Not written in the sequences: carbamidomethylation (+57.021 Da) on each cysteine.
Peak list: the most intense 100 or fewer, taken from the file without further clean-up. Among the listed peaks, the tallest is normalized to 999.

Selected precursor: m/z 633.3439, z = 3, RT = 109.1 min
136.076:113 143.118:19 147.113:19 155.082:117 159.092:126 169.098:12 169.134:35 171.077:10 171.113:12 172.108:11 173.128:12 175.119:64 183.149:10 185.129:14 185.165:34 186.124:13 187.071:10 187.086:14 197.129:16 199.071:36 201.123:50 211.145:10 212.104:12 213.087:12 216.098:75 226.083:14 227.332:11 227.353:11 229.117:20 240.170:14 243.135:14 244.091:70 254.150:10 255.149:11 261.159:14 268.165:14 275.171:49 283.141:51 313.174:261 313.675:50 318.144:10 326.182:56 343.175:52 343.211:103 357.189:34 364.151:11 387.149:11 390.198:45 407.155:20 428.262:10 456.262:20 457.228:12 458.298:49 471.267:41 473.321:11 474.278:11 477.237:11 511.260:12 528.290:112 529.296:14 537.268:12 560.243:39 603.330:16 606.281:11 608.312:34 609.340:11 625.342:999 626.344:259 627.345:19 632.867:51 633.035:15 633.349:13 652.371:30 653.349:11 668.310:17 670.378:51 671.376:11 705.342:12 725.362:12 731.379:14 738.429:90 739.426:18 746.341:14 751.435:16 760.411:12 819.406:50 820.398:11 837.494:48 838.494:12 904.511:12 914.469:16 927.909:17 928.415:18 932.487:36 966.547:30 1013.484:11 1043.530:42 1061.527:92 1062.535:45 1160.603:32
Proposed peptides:
1. VGWLFTDLEVLPGQPAR: near certain
PTMs: none
Precursor error: +0.0 ppm
Intensity explained: 71%
Bonds covered: 12 of 16
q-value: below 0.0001
Species: Myxococcus xanthus
Fragment assignments:
mz,ion
175.119,y1
343.211,y3
172.108,y3^2
471.267,y4
528.290,y5
625.342,y6
313.174,y6^2
738.429,y7
837.494,y8
966.547,y9
343.175,b3
456.262,b4
603.330,b5
819.406,b7
932.487,b8
1061.527,b9
1160.603,b10
326.182,y3-NH3
511.260,y5-NH3
608.312,y6-NH3
914.469,b8-H2O
1043.530,b9-H2O
633.349,parent^3
155.082,PG internal
169.098,PA internal
183.149,LP-CO internal
201.123,DL-CO internal
211.145,LP internal
229.117,DL internal
243.135,LE internal
261.159,LF internal
268.165,LPG internal
283.141,PGQ internal
364.151,FTD internal
457.228,DLEV internal
477.237,LFTD internal
159.092,W immonium
313.675,y6^2 iso1
529.296,y5 iso1
626.344,y6 iso1
627.345,y6 iso2
739.426,y7 iso1
838.494,y8 iso1
1062.535,b9 iso1

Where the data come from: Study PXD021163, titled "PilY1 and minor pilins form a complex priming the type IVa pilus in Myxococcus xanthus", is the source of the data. The sample was prepared from Myxococcus xanthus DK 1622. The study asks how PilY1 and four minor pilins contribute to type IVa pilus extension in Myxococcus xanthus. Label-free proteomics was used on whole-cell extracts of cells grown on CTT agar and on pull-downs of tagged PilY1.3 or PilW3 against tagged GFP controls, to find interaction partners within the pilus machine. Experimental condition: strain: DK1622 derivative. Digestion enzyme: trypsin. Acquisition was done on Q Exactive.